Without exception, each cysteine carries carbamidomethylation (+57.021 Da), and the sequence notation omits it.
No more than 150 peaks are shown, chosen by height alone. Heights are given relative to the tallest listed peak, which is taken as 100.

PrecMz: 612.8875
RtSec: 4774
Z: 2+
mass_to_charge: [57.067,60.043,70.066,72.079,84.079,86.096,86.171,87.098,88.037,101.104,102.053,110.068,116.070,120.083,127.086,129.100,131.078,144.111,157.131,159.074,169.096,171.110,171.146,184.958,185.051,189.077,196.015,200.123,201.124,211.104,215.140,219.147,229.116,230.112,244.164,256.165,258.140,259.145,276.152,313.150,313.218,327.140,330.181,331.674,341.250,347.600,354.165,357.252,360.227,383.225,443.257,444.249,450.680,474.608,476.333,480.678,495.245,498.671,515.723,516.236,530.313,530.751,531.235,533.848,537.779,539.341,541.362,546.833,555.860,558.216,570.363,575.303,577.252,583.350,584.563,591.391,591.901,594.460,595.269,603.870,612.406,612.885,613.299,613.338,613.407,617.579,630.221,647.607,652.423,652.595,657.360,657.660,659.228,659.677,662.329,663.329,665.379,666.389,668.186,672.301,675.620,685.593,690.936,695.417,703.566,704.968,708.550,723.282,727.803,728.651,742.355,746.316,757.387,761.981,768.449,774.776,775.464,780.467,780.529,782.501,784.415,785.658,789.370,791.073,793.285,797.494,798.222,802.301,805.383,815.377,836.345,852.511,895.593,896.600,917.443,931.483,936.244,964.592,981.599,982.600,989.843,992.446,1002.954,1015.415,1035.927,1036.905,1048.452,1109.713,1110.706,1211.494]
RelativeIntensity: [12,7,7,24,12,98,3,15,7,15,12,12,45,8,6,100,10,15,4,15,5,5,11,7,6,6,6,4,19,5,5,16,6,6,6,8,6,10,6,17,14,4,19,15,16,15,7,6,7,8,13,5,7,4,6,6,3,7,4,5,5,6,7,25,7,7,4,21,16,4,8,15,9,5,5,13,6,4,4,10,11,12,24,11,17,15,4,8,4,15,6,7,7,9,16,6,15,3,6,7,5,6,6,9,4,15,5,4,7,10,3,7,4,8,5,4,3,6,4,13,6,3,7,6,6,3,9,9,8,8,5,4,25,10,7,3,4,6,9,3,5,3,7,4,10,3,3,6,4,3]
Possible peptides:
1. SAK[Carbamyl]IGLALALKP (prob. 0.85)
Modifications: carbamylation on K3; Molecular formula: C56H101N15O15; Calculated mass: 1223.7602 Da; Mass error: +0.2 ppm; Protein: Mitochondrial outer membrane protein porin of 36 kDa (L484_021090, W9R9M3); Location: 265-276; Measured neutral mass: 1223.760 Da
Matched peaks: 60.04 (a1), 70.07 (immonium P), 84.08 (immonium K-NH3), 86.10 (immonium L/I), 87.10 (immonium L/I M+1), 116.07 (y1), 131.08 (a2), 159.07 (b2), 244.16 (y2), 256.17 (internal ALA), 313.15 (b3-NH3), 313.22 (internal ALK), 330.18 (b3), 357.25 (y3), 443.26 (b4), 533.85 (y10++), 541.36 (y5), 546.83 (b11-NH3++), 603.87 (precursor-H2O++), 612.89 (precursor++), 780.47 (b8-NH3), 782.50 (y8), 797.49 (b8), 895.59 (y9), 896.60 (y9 M+1), 964.59 (b10-NH3), 981.60 (b10), 982.60 (b10 M+1), 1109.71 (b11)

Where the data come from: The biological material was derived from Morus alba. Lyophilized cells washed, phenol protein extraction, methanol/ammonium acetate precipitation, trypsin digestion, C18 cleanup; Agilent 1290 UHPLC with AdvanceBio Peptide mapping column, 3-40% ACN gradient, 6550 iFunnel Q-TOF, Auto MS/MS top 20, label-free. Peptides were generated by digestion with trypsin. The spectra come from 6550 iFunnel Q-TOF LC/MS, and fragmentation was by CID.